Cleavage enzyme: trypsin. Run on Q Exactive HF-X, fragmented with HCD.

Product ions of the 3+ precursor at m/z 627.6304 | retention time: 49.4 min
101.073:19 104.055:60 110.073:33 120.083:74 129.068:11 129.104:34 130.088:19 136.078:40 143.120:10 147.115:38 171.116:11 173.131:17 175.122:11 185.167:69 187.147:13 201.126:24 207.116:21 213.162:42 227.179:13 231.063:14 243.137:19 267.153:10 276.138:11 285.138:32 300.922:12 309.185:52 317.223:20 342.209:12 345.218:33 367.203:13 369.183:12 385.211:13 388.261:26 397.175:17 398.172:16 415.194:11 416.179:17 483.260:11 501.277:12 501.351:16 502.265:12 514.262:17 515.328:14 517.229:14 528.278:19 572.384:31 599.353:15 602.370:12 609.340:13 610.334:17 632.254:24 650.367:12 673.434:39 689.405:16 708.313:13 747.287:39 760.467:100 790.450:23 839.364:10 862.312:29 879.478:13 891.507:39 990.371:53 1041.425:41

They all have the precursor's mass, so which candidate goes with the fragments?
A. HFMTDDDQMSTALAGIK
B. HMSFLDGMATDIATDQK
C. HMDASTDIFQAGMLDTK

Answer: A (HFMTDDDQMSTALAGIK).

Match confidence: very strong
Peak labels:
147.115: y1
317.223: y3
388.261: y4
501.351: y5
572.384: y6
673.434: y7
760.467: y8
891.507: y9
285.138: b2
416.179: b3
517.229: b4
632.254: b5
747.287: b6
862.312: b7
990.371: b8
129.104: y1-H2O
130.088: y1-NH3
501.277: y10-H2O(2+)
398.172: b3-H2O
129.068: int. AG
143.120: int. GI-CO
171.116: int. GI
231.063: int. DD
101.073: imm Q
104.055: imm M
110.073: imm H
120.083: imm F